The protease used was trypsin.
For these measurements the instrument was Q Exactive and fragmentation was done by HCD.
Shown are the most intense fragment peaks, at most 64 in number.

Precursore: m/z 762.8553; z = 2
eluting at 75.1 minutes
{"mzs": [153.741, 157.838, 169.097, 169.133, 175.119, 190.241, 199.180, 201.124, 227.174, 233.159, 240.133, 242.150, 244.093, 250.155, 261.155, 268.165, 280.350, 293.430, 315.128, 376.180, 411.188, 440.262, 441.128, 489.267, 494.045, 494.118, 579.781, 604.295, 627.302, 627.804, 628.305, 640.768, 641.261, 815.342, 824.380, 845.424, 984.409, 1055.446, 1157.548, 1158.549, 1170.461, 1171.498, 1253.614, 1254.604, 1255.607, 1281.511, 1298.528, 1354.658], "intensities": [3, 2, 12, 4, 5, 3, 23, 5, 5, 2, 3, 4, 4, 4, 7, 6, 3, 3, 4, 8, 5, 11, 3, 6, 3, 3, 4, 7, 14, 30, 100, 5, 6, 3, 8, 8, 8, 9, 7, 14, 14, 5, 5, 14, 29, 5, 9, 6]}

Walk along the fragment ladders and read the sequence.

The precursor at m/z 762.8553, charge 2+, has a neutral mass of 1523.696 Da.

y ions in order from the C-terminus, measured from water plus a proton (19.018):
y2 261.155: +242.137 = a mass that would fit E + L/I, or K + N
y3 376.180: +115.025 = D
y4 489.267: +113.087 = L/I
y5 604.295: +115.028 = D
y7 824.380: +220.085 = a mass that would fit G + Y
y8 984.409: +160.029 = C(+57.02)
y9 1055.446: +71.037 = A
y10 1170.461: +115.015 = D
y11 1298.528: +128.067 = Q
Taking the last y ion from MH+ leaves 226.18 = a gap consistent with L/I + L/I

Together the steps give [gap 226.18]QDAC(+57.02)[gap 220.085]DLD[gap 242.137], with each open stretch written as its mass. L = Leu or Ile.

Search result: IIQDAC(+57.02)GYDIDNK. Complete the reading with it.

Gap 226.18 -> II (226.168)
Gap 220.085 -> GY (220.085)
Gap 242.137 -> NK (242.138)
Peptide mass: 1523.693 Da (calculated).

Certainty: 99%
Explained peaks: 199.18 [a2], 227.17 [b2], 261.16 [y2], 315.13 [QDA internal], 376.18 [y3], 489.27 [y4], 604.30 [y5], 640.77 [y11-H2O²⁺], 641.26 [y11-NH3²⁺], 824.38 [y7], 984.41 [y8], 1055.45 [y9], 1170.46 [y10], 1281.51 [y11-NH3], 1298.53 [y11]